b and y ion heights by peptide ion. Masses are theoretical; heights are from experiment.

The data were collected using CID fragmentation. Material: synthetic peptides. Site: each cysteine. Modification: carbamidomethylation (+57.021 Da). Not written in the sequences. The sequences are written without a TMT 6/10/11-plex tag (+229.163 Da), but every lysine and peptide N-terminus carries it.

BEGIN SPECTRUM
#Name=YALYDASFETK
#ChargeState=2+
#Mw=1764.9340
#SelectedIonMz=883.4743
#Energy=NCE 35
376.276 [110] [y1]
393.234 [220] [b1]
464.271 [300] [b2]
477.323 [280] [y2]
577.355 [380] [b3]
606.366 [120] [y3]
740.418 [250] [b4]
753.434 [160] [y4]
840.466 [220] [y5]
855.445 [999] [b5]
911.504 [919] [y6]
926.482 [130] [b6]
1013.514 [130] [b7]
1026.531 [310] [y7]
1160.583 [40] [b8]
1189.594 [410] [y8]
1289.625 [240] [b9]
1302.678 [220] [y9]
1373.715 [230] [y10]
1390.673 [70] [b10]
END SPECTRUM

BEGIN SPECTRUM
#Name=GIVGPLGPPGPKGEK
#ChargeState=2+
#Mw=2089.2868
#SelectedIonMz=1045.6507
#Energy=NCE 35
376.276 [110] [y1]
400.276 [280] [b2]
499.344 [340] [b3]
505.318 [10] [y2]
556.366 [300] [b4]
562.340 [130] [y3]
585.866 [40] [y7^2]
634.392 [260] [y8^2]
653.418 [60] [b5]
662.903 [180] [y9^2]
719.445 [10] [y10^2]
764.984 [110] [b12^2]
766.502 [460] [b6]
767.971 [330] [y11^2]
793.495 [40] [b13^2]
796.482 [430] [y12^2]
823.524 [849] [b7]
846.016 [310] [y13^2]
858.016 [220] [b14^2]
902.558 [80] [y14^2]
919.598 [50] [y4]
920.577 [80] [b8]
1016.650 [200] [y5]
1017.629 [80] [b9]
1073.672 [240] [y6]
1074.651 [150] [b10]
1170.725 [330] [y7]
1171.704 [110] [b11]
1267.777 [999] [y8]
1324.799 [769] [y9]
1437.883 [70] [y10]
1528.962 [110] [b12]
1534.936 [300] [y11]
1585.983 [20] [b13]
1591.957 [519] [y12]
1691.026 [170] [y13]
1715.026 [110] [b14]
1804.110 [20] [y14]
END SPECTRUM

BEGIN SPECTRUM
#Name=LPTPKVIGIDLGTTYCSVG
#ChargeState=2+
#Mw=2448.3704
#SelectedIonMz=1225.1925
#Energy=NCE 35
343.254 [32] [b1]
422.170 [11] [y4]
440.307 [32] [b2]
541.355 [137] [b3]
585.234 [32] [y5]
638.407 [21] [b4]
686.281 [32] [y6]
689.465 [200] [b9^2]
746.979 [904] [b10^2]
787.329 [42] [y7]
803.521 [263] [b11^2]
832.032 [252] [b12^2]
844.351 [84] [y8]
882.555 [305] [b13^2]
906.492 [32] [y15^2]
933.079 [305] [b14^2]
955.019 [53] [y16^2]
957.435 [137] [y9]
995.665 [168] [b5]
1005.543 [242] [y17^2]
1014.611 [179] [b15^2]
1054.069 [158] [y18^2]
1072.462 [63] [y10]
1094.734 [999] [b6]
1138.142 [725] [b17^2]
1185.546 [32] [y11]
1187.676 [599] [b18^2]
1207.818 [599] [b7]
1242.567 [21] [y12]
1264.839 [147] [b8]
1355.651 [21] [y13]
1377.923 [358] [b9]
1492.950 [599] [b10]
1606.034 [189] [b11]
1663.056 [74] [b12]
1764.104 [63] [b13]
1811.977 [11] [y15]
1865.151 [32] [b14]
1909.030 [116] [y16]
END SPECTRUM